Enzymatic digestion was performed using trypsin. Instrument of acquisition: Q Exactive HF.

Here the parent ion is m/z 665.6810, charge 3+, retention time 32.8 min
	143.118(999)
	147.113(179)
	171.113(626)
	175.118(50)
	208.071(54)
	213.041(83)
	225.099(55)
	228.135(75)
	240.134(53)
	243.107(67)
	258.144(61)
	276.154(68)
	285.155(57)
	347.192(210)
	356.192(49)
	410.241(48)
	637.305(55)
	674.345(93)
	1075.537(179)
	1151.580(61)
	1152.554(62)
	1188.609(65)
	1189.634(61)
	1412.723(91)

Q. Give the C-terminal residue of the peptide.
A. It is lysine (K).

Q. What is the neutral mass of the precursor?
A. The value is 1994.021 Da, the product of (m/z − 1.00728) and 3.

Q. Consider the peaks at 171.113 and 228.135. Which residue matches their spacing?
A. The residue matching the gap of 57.022 is glycine (G), residue mass 57.021.

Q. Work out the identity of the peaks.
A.
147.113  y1 +K
276.154  y2 +Q[+0.9840]
347.192  y3 +A
674.345  y6 +NNV
1075.537  y10
1188.609  y11 +L
171.113  b2 +VA
228.135  b3 +G
258.144  y2-H2O
143.118  a2
225.099  int. SH
243.107  int. AGN
285.155  int. GNL
356.192  int. NLQ

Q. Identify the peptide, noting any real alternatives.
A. VAGNLQSHLTSNVNNVAQ[+0.9840]K, probability 98%

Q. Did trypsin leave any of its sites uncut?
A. None present.

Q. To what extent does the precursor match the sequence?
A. We calculate m/z 665.6800, so the error is +1.5 ppm.

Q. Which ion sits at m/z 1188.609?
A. At m/z 1188.609 the ion is y11, which denotes the last 11 residues (LTSNVNNVAQK), charge 1+.